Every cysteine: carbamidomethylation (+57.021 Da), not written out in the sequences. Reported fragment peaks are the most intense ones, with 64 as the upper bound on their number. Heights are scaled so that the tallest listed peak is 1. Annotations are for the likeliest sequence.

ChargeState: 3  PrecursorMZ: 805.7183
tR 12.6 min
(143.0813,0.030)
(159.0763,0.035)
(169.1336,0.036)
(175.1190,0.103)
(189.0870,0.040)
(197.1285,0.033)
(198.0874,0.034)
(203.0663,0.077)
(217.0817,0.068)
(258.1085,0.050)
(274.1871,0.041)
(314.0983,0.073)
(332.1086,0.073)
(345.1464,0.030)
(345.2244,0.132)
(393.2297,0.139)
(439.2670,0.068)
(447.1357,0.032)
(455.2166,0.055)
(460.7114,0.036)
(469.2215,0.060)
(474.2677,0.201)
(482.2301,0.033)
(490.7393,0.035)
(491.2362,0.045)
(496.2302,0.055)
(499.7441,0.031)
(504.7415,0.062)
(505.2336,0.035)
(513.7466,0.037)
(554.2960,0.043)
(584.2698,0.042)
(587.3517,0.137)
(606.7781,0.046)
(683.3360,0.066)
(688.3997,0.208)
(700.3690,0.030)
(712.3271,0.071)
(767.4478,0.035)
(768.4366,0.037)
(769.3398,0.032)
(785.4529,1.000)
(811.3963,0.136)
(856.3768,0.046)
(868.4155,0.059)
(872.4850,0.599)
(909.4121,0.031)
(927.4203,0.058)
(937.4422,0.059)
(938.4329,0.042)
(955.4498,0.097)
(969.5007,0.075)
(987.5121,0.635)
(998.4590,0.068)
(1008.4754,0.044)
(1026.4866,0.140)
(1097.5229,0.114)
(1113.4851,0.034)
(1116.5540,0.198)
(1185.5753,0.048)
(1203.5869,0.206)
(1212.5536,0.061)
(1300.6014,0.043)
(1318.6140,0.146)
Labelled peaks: 143.0813 (AA internal), 159.0763 (SA internal), 169.1336 (a2), 175.1190 (y1), 189.0870 (SE-CO internal), 197.1285 (b2), 203.0663 (DS internal), 217.0817 (SE internal), 258.1085 (EQ internal), 274.1871 (y2), 314.0983 (DSE-H2O internal), 332.1086 (DSE internal), 345.2244 (y3), 393.2297 (y7^2), 439.2670 (b3), 447.1357 (DSED internal), 469.2215 (b8-H2O^2), 474.2677 (y4), 504.7415 (b9-H2O^2), 505.2336 (b9-NH3^2), 513.7466 (b9^2), 554.2960 (b4), 584.2698 (PK[+114.0429]DE internal), 587.3517 (y5), 606.7781 (b11^2), 683.3360 (b5), 688.3997 (y6), 712.3271 (PK[+114.0429]DEQ internal), 767.4478 (y7-H2O), 785.4529 (y7), 811.3963 (b6), 868.4155 (b7), 872.4850 (y8), 937.4422 (b8-H2O), 955.4498 (b8), 969.5007 (y9-H2O), 987.5121 (y9), 1008.4754 (b9-H2O), 1026.4866 (b9), 1097.5229 (b10), 1116.5540 (y10), 1185.5753 (y11-H2O), 1203.5869 (y11), 1212.5536 (b11), 1300.6014 (y12-H2O), 1318.6140 (y12)
Match: VPK[+114.0429]DEQGSAADSEDSPTIEAVR [fairly confident, 90%]
Modified residues: a diglycine remnant of ubiquitin on K3
Calculated monoisotopic mass: 2414.1197 Da
Precursor mass error: +5.5 ppm
Matched intensity: 89%
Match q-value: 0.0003
Organism: Mus musculus
Precursor neutral mass: 2414.133 Da

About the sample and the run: The specimen is from Mus musculus. Experimental condition: material: liver tissue; health: normal tissue. The proteins were cleaved with trypsin. Instrument: Orbitrap Fusion; fragmentation: HCD.